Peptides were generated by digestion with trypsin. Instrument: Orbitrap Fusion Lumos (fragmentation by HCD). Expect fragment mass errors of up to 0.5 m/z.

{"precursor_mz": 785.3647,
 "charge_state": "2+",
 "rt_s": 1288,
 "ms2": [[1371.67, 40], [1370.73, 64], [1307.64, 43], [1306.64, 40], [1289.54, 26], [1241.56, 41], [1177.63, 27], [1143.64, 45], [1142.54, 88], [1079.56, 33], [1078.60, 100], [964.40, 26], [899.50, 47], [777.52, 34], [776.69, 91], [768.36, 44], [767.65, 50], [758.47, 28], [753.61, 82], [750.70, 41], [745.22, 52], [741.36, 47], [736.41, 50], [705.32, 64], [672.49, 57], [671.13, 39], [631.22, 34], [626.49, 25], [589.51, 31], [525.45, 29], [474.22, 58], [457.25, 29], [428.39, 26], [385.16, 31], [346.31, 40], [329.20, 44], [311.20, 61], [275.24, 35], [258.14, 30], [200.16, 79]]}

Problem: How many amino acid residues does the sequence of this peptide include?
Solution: 13 amino acid residues.

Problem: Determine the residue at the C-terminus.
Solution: K = lysine.

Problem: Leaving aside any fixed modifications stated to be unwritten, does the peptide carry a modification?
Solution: Yes (oxidation on M8).

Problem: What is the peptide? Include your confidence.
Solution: AKEVNEYM[Oxidation]DQAQK (high)

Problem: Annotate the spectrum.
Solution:
200.16	b2
275.24	y2
311.20	b3-H2O
329.20	b3
346.31	y3
428.39	b4
457.25	y4-NH3
474.22	y4
525.45	b5-NH3
589.51	y5
736.41	y6
776.69	precursor-H2O^2
899.50	y7
964.40	b8-NH3
1142.54	y9
1143.64	y9 iso1
1241.56	y10
1370.73	y11
1371.67	y11 iso1

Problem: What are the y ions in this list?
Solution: y2, y3, y4, y5, y6, y7, y9, y10 and y11.

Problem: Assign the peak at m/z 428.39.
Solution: The ion at m/z 428.39 is b4, corresponding to the first 4 residues (AKEV), charge 1+.